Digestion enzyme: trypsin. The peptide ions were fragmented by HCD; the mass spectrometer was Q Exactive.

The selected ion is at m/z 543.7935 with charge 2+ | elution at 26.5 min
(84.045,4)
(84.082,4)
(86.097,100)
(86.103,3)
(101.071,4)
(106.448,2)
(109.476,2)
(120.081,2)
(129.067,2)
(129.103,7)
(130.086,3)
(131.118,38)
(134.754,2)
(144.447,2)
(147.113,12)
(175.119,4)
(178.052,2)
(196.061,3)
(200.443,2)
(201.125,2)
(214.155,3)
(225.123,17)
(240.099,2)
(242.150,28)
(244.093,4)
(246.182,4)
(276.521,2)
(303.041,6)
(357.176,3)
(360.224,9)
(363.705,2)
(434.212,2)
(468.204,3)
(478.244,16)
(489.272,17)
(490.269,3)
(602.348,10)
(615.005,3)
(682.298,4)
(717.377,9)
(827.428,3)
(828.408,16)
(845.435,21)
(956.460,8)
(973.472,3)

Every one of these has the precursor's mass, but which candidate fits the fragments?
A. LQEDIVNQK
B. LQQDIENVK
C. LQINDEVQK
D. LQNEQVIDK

Answer: B
The number of matched b and y ions is 3 for A, 8 for B, 3 for C and 4 for D.

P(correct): 99%
Explained peaks: y1 147.11; y2 246.18; y3 360.22; y4 489.27; y5 602.35; y6 717.38; y7 845.44; b2 242.15; y1-H2O 129.10; y1-NH3 130.09; y7-H2O 827.43; y7-NH3 828.41; y8-NH3 956.46; y8-H2O++ 478.24; b2-NH3 225.12; b4-NH3 468.20; a2 214.16; internal QD 244.09; internal QDI 357.18; immonium E-H2O 84.05; immonium K-NH3 84.08; immonium L/I 86.10; immonium Q 101.07